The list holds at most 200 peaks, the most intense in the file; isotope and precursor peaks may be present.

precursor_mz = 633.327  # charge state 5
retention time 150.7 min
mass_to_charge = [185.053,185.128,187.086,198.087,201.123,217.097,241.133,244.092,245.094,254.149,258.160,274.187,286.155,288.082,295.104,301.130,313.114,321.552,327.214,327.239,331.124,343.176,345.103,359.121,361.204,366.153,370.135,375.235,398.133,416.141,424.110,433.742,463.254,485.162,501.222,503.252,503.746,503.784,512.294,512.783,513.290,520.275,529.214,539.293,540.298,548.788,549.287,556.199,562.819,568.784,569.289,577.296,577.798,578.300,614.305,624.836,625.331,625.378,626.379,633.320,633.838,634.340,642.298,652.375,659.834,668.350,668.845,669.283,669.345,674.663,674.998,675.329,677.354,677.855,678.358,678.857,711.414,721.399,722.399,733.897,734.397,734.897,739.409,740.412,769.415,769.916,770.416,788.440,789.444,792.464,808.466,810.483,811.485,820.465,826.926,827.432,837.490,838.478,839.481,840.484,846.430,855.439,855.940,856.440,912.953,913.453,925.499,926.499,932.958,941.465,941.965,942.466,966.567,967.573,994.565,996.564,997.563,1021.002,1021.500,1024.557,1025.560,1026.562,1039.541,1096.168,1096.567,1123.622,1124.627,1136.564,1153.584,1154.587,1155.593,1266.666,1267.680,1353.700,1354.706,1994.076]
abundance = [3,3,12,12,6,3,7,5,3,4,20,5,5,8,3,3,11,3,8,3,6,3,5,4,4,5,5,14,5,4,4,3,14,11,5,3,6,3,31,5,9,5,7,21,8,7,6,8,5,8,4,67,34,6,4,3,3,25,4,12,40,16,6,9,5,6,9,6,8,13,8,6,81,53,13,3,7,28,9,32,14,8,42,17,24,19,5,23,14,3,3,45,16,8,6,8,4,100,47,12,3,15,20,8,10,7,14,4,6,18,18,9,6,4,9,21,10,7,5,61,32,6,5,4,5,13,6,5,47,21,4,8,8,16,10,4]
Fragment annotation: 274.187 is y2 +VR | 375.235 is y3 +T | 512.294 is y4 +H | 625.378 is y5 +I | 788.440 is y6 +Y | 925.499 is y7 +H | 463.254 is y7++ | 1039.541 is y8 +N | 520.275 is y8++ | 1096.567 is y9 +G | 548.788 is y9++ | 1153.584 is y10 +G | 577.296 is y10++ | 1266.666 is y11 +I | 1353.700 is y12 +S | 677.354 is y12++ | 733.897 is y13++ +L | 769.415 is y14++ +A | 826.926 is y15++ +D | 855.439 is y16++ +G | 912.953 is y17++ +D | 941.465 is y18++ +G | 327.214 is b3 +VAR | 539.293 is b5 +PD | 652.375 is b6 +L | 739.409 is b7 +S | 838.478 is b8 +V | 1024.557 is b9 +W | 512.783 is b9++ | 1123.622 is b10 +V | 1136.564 is y10-NH3 | 568.784 is y10-NH3++ | 624.836 is y11-H2O++ | 668.350 is y12-H2O++ | 668.845 is y12-NH3++ | 846.430 is y16-H2O++ | 932.958 is y18-NH3++ | 721.399 is b7-H2O | 361.204 is b7-H2O++ | 820.465 is b8-H2O | 711.414 is a7 | 810.483 is a8 | 996.564 is a9 | 185.128 is internal AL | 201.123 is internal LS | 244.092 is internal GDA | 258.160 is internal VW-CO | 286.155 is internal VW | 288.082 is internal DGD | 301.130 is internal HY | 331.124 is internal GTGD | 343.176 is internal WVG | 345.103 is internal GDGD | 359.121 is internal DGDA | 366.153 is internal GGNH | 540.298 is b5 iso1 | 549.287 is y9++ iso1 | 569.289 is y10-NH3++ iso1 | 577.798 is y10++ iso1 | 578.300 is y10++ iso2 | 626.379 is y5 iso1 | 669.345 is y12-NH3++ iso1 | 677.855 is y12++ iso1 | 678.358 is y12++ iso2 | 678.857 is y12++ iso3 | 722.399 is b7-H2O iso1 | 734.397 is y13++ iso1 | 734.897 is y13++ iso2 | 740.412 is b7 iso1 | 769.916 is y14++ iso1 | 770.416 is y14++ iso2 | 789.444 is y6 iso1 | 811.485 is a8 iso1 | 827.432 is y15++ iso1 | 839.481 is b8 iso1 | 840.484 is b8 iso2 | 855.940 is y16++ iso1 | 856.440 is y16++ iso2 | 913.453 is y17++ iso1 | 926.499 is y7 iso1 | 941.965 is y18++ iso1 | 942.466 is y18++ iso2 | 997.563 is a9 iso1 | 1025.560 is b9 iso1 | 1026.562 is b9 iso2 | 1124.627 is b10 iso1 | 1154.587 is y10 iso1 | 1155.593 is y10 iso2 | 1267.680 is y11 iso1 | 1354.706 is y12 iso1
Leading candidate: VARPDLSVWVGTGDGDALSIGGNHYIHTVR (prob. 99%)
Modifications: none
Share of listed intensity explained: 82%
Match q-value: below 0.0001
Protein match: Alpha oxoglutarate ferredoxin oxidoreductase, beta subunit (CT0162, Q8KG08)
Neutral mass: 3161.599 Da
Residues the ladder does not order: V1-R3, P4-D5, G11-T12, V29-R30

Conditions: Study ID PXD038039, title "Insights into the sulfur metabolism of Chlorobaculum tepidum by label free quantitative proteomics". This sample is of Chlorobaculum tepidum TLS origin. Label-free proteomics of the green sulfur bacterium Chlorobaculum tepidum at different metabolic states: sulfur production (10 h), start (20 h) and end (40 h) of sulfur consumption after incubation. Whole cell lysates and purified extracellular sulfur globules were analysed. Experimental condition: material: whole cell lysate; time: 40 hours post incubation. Protease used: trypsin. The fragmentation method was HCD.